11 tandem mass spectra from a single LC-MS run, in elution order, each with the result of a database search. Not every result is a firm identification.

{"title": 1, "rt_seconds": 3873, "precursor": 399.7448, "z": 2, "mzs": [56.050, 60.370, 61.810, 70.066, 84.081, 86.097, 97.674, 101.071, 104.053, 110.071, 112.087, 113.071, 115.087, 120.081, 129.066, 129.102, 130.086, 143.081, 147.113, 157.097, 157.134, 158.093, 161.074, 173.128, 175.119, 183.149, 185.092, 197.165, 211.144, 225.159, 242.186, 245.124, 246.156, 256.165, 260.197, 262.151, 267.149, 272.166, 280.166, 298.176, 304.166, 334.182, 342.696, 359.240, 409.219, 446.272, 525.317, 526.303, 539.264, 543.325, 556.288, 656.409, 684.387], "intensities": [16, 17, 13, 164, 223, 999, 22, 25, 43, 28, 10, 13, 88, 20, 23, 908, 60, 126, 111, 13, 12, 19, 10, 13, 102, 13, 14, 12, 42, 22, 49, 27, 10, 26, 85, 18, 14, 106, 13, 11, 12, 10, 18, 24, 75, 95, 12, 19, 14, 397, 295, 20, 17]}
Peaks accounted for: 175.119: y1 +R, 246.156: y2 +A, 359.240: y3 +L, 446.272: y4 +S, 543.325: y5 +P, 272.166: y5++, 656.409: y6 +L, 143.081: b2 +AA, 256.165: b3 +L, 158.093: y1-NH3, 525.317: y5-H2O, 526.303: y5-NH3, 115.087: a2, 157.097: internal PS-CO, 183.149: internal LP-CO, 185.092: internal PS, 211.144: internal LP, 280.166: internal LPS-H2O, 298.176: internal LPS, 70.066: immonium P, 86.097: immonium L/I, 112.087: immonium R-NH3
Top candidate: AALPSLAR
Confidence: highly likely
Also possible: nothing close
Theoretical neutral mass: 797.4759 Da | Taxon: Leishmania tarentolae

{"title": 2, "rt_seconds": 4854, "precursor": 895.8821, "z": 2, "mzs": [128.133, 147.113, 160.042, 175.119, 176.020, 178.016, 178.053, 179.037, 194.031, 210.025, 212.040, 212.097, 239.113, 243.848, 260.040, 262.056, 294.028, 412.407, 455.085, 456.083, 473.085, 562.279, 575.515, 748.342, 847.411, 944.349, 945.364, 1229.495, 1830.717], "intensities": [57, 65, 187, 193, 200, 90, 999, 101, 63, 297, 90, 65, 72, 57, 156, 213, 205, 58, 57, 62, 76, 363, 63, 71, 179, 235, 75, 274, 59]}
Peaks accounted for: nothing assigned
Top candidate: unidentified

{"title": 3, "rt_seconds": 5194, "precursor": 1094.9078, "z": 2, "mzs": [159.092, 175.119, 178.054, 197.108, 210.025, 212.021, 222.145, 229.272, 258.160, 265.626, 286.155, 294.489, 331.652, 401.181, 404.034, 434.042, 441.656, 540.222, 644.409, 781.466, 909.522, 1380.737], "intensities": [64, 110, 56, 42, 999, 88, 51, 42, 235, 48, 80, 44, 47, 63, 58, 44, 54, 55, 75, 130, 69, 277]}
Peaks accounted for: nothing assigned
Top candidate: no confident match

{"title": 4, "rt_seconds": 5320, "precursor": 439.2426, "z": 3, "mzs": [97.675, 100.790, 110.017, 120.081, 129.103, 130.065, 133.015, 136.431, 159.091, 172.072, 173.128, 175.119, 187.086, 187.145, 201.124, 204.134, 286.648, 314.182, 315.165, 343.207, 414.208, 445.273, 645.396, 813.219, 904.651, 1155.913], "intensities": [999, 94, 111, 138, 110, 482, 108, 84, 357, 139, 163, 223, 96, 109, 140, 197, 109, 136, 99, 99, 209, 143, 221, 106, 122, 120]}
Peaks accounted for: 204.134: y2 +GK, 445.273: y4 +IQ, 645.396: y6 +SL, 414.208: b3 +REQ, 129.103: y1-H2O, 314.182: y3-H2O, 315.165: y3-NH3, 159.091: immonium W
Top candidate: REQWASLIQGK
Confidence: highly likely
Also possible: nothing close
Theoretical neutral mass: 1314.7044 Da | Taxon: Leishmania tarentolae

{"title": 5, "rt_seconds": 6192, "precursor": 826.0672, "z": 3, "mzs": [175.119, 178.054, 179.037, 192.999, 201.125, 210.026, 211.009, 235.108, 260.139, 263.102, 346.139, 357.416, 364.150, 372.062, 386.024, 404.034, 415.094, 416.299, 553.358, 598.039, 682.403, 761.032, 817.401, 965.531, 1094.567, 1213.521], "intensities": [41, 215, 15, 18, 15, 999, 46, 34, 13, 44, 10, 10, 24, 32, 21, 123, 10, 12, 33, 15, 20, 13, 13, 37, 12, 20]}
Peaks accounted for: nothing assigned
Top candidate: no peptide assigned

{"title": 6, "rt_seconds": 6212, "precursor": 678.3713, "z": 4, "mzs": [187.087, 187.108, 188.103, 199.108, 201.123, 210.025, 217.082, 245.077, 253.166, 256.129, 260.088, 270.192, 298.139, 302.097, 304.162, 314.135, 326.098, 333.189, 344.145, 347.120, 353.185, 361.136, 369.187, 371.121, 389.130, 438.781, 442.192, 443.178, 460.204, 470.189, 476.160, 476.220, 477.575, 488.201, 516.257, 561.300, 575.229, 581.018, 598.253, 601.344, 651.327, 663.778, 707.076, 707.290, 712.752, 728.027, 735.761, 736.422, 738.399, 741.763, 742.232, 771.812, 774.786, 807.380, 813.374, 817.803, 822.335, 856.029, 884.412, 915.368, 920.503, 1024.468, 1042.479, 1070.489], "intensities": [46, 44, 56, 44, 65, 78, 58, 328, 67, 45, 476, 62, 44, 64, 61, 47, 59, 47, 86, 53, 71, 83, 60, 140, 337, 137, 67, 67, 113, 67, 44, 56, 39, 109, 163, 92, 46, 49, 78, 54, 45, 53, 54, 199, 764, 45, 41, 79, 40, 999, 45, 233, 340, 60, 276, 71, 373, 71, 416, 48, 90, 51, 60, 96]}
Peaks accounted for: 438.781: y7++, 712.752: y19+++, 741.763: y20+++ +S, 774.786: y21+++ +V, 817.803: y22+++ +E, 260.088: b3 +SGD, 389.130: b4 +E, 488.201: b5 +V, 575.229: b6 +S, 371.121: b4-H2O, 470.189: b5-H2O, 361.136: a4, 460.204: a5, 187.108: internal VS, 217.082: internal DE-CO, 245.077: internal DE, 256.129: internal SPA, 302.097: internal GDE, 344.145: internal DEV
Top candidate: SGDEVSPAVEPLRGTLPEHVRLPVR
Confidence: about even
Also possible: nothing close
Probably mixed in: IRPEDSDAWTESMEDMDRSESAR, 4+, precursor 679.04. Ions: 270.192: b2, 333.189: y3, 813.374: b7, 884.412: b8, 1070.489: b9

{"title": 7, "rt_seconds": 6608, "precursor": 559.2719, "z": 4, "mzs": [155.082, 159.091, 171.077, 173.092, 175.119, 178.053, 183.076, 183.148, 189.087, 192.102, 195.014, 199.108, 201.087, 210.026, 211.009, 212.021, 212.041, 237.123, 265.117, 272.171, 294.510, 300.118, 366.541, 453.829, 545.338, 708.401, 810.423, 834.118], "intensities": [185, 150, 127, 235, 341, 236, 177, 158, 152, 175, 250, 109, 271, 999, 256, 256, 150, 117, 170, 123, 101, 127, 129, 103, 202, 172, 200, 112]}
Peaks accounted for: nothing assigned
Top candidate: unassigned

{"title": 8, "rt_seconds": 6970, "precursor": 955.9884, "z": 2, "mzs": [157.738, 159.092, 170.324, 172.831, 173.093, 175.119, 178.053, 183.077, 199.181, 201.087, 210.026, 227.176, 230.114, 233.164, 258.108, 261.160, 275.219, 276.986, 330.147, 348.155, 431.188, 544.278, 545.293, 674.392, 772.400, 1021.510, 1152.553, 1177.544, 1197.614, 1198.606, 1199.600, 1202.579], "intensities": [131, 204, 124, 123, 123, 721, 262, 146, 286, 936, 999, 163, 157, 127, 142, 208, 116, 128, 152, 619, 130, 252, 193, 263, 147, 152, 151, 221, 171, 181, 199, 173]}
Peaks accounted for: nothing assigned
Top candidate: no peptide assigned

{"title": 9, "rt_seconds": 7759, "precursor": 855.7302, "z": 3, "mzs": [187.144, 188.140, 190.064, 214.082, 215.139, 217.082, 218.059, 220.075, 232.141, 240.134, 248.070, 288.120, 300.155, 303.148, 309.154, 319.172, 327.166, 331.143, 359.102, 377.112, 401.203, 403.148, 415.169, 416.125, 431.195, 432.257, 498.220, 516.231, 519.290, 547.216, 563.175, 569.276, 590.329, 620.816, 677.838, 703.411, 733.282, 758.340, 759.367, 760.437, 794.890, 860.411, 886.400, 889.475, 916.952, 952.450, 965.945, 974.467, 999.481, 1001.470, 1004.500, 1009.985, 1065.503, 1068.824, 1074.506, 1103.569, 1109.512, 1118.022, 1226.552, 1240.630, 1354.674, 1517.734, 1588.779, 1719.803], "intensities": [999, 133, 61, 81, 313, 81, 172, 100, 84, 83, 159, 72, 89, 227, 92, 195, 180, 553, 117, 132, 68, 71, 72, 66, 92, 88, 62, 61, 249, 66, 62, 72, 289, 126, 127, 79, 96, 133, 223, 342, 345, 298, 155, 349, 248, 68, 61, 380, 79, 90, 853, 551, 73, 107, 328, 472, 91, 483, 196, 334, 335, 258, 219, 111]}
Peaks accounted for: nothing assigned
Top candidate: no reliable match

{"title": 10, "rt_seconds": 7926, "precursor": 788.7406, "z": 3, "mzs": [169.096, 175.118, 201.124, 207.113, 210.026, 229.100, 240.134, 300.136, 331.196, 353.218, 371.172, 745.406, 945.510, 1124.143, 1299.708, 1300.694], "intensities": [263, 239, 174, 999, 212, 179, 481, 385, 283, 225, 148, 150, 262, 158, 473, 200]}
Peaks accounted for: 745.406: y7, 945.510: y9 +SL, 1299.708: y12 +PEK, 229.100: b2 +MP, 300.136: b3 +A, 371.172: b4 +A, 201.124: y2-NH3, 240.134: internal PAA, 353.218: internal PAAI
Top candidate: MPAAISYMSIPEKSLAAFTHAK
Confidence: highly likely
Also possible: nothing close
Theoretical neutral mass: 2363.2018 Da | Taxon: Leishmania tarentolae

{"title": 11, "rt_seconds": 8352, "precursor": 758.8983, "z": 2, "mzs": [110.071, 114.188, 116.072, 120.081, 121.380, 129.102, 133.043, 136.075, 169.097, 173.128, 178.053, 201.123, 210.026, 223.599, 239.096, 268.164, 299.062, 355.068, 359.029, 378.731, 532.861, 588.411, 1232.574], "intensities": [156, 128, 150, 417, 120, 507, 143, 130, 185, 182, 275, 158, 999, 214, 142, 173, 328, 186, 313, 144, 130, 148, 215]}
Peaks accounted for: 1232.574: y11, 129.102: y1-H2O
Top candidate: KRM[Oxidation]DSGTRPPLDK
Confidence: about even
Also possible: nothing close

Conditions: Species in the dataset: Leishmania tarentolae and Trypanosoma cruzi cruzi. enzyme=trypsin. Mass spectrometer: Q Exactive. Fragmentation method: HCD.